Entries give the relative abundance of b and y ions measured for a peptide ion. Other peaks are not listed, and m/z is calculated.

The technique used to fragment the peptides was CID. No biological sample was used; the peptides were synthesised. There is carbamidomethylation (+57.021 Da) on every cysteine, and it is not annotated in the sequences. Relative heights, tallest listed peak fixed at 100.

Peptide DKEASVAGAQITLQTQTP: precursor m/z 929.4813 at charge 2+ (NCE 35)
{871.950, 100.0} [b17(2+)] {871.968, 100.0} [y17(2+)] {901.499, 42.6} [y8]
{829.405, 22.0} [b9] {821.426, 20.6} [b16(2+)] {1070.548, 20.1} [b11]
{701.346, 17.0} [b7] {1412.738, 17.0} [b14] {630.309, 15.6} [b6]
{788.415, 13.6} [y7] {957.464, 12.2} [b10] {1284.679, 11.8} [b13]
{1228.653, 10.1} [y12] {758.368, 9.6} [b8] {1171.595, 7.8} [b12]
{1157.616, 7.5} [y11] {1029.557, 7.5} [y9] {1513.786, 6.7} [b15]
{1641.844, 5.9} [b16] {757.396, 5.8} [b15(2+)] {1414.754, 5.1} [y14]
{444.209, 5.1} [b4] {687.367, 4.1} [y6] {574.283, 3.6} [y5]
{1100.595, 3.3} [y10] {345.177, 3.3} [y3] {415.206, 2.9} [b9(2+)]
{531.241, 2.9} [b5] {1485.791, 2.7} [y15] {446.225, 2.3} [y4]
{373.172, 2.3} [b3] {1327.722, 2.3} [y13] {586.301, 1.8} [b12(2+)]
{479.235, 1.5} [b10(2+)] {1614.833, 1.3} [y16]

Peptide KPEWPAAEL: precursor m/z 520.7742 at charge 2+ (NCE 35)
{455.227, 100.0} [b8(2+)] {909.446, 58.8} [b8] {780.404, 45.9} [b7]
{541.277, 30.0} [b4] {500.271, 28.1} [y5] {709.367, 13.5} [b6]
{261.145, 9.9} [y2] {390.706, 7.5} [b7(2+)] {332.182, 4.7} [y3]
{226.155, 3.8} [b2] {355.187, 3.6} [b6(2+)] {355.198, 3.6} [b3]
{686.351, 3.1} [y6] {638.330, 1.5} [b5] {815.393, 1.5} [y7]
{403.219, 0.9} [y4] {912.446, 0.2} [y8] {271.142, 0.1} [b4(2+)]

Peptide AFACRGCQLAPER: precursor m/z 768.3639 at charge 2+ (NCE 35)
{1135.514, 100.0} [b10] {930.446, 76.5} [y8] {1361.609, 68.3} [b12]
{401.214, 51.4} [y3] {732.845, 34.8} [y12(2+)] {1064.476, 31.7} [b9]
{472.251, 29.3} [y4] {713.394, 28.2} [y6] {606.282, 23.0} [b5]
{585.336, 22.9} [y5] {951.392, 14.7} [b8] {873.425, 11.9} [y7]
{659.311, 10.7} [y11(2+)] {623.793, 10.0} [y10(2+)] {823.334, 9.8} [b7]
{663.303, 9.3} [b6] {681.308, 8.6} [b12(2+)] {290.150, 6.2} [b3]
{543.777, 5.9} [y9(2+)] {412.171, 5.2} [b7(2+)] {450.181, 4.7} [b4]
{437.216, 4.1} [y7(2+)] {476.200, 4.1} [b8(2+)] {332.155, 2.9} [b6(2+)]
{1086.547, 2.7} [y9] {616.787, 2.5} [b11(2+)] {1232.566, 2.1} [b11]
{465.727, 2.1} [y8(2+)] {1317.615, 1.7} [y11] {304.162, 1.6} [y2]
{357.201, 1.6} [y6(2+)] {568.260, 1.6} [b10(2+)] {1246.578, 0.5} [y10]
{219.113, 0.5} [b2]

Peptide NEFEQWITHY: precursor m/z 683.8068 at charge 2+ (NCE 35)
{1123.521, 100.0} [y8] {533.272, 67.5} [y4] {593.270, 63.9} [b9(2+)]
{976.452, 54.8} [y7] {719.351, 54.2} [y5] {420.188, 47.8} [y3]
{847.410, 39.9} [y6] {391.161, 38.0} [b3] {834.342, 29.4} [b6]
{244.093, 25.7} [b2] {947.426, 24.7} [b7] {520.204, 23.2} [b4]
{648.262, 22.2} [b5] {562.264, 16.4} [y8(2+)] {319.140, 15.6} [y2]
{1048.473, 5.8} [b8] {1185.532, 5.4} [b9] {626.785, 5.0} [y9(2+)]
{424.208, 2.4} [y6(2+)] {488.730, 1.3} [y7(2+)] {360.179, 0.4} [y5(2+)]
{1252.563, 0.4} [y9]

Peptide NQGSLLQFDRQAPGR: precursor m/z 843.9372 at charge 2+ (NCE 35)
{684.390, 100.0} [y6] {528.289, 67.8} [y5] {1358.681, 32.9} [b12]
{1003.484, 28.5} [b9] {722.886, 17.2} [y13(2+)] {329.193, 16.8} [y3]
{400.212, 11.1} [y7(2+)] {400.230, 11.1} [y4] {1159.585, 11.1} [b10]
{1287.644, 9.0} [b11] {786.916, 7.6} [y14(2+)] {1512.755, 6.8} [b14]
{613.330, 6.8} [b6] {594.318, 6.5} [y10(2+)] {650.860, 5.9} [y11(2+)]
{741.389, 5.8} [b7] {799.417, 5.3} [y7] {500.246, 3.6} [b5]
{946.485, 3.5} [y8] {888.457, 3.1} [b8] {387.162, 3.0} [b4]
{756.881, 2.5} [b14(2+)] {694.376, 2.3} [y12(2+)] {1074.544, 2.3} [y9]
{537.776, 1.7} [y9(2+)] {580.296, 1.6} [b10(2+)] {300.130, 1.5} [b3]
{728.371, 1.4} [b13(2+)] {1187.628, 1.3} [y10] {644.326, 1.0} [b11(2+)]
{1444.766, 0.8} [y13] {243.109, 0.5} [b2] {1455.734, 0.5} [b13]
{1300.712, 0.5} [y11]